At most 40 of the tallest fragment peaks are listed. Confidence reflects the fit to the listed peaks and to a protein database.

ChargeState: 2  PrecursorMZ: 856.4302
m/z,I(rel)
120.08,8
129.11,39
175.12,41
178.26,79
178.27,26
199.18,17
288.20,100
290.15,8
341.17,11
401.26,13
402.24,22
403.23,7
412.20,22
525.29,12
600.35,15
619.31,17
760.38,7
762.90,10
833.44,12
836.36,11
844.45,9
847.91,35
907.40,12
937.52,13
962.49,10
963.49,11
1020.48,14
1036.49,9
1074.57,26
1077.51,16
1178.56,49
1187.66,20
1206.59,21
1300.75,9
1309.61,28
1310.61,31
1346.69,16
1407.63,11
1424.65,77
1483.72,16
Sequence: RTGSEAYAC(+57.02)SLLDLR
Match confidence: 60%
Not ruled out: something else (confidence 40%)
Precursor neutral mass: 1710.846 Da
Assignments:
175.12  y1
288.20  y2
403.23  y3
1424.65  b13
1407.63  b13-NH3
847.91  parent-NH3²⁺

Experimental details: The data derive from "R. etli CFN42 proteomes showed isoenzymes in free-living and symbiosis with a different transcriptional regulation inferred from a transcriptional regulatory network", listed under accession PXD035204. The sample comes from Rhizobium etli CFN 42. Cells lysed in urea/CHAPS, reduced, alkylated with IAA, ethanol-precipitated, lysines chemically acetylated, trypsin-digested, SDC removed; nano-LC-MS/MS on Orbitrap, MaxQuant label-free identification. Experimental condition: strain: CFN42; material: bacteroids from root nodules; setting: symbiosis with Phaseolus vulgaris; time: 18 days post-inoculation. Digestion: trypsin. Fragmentation was carried out by HCD, with LTQ as the instrument.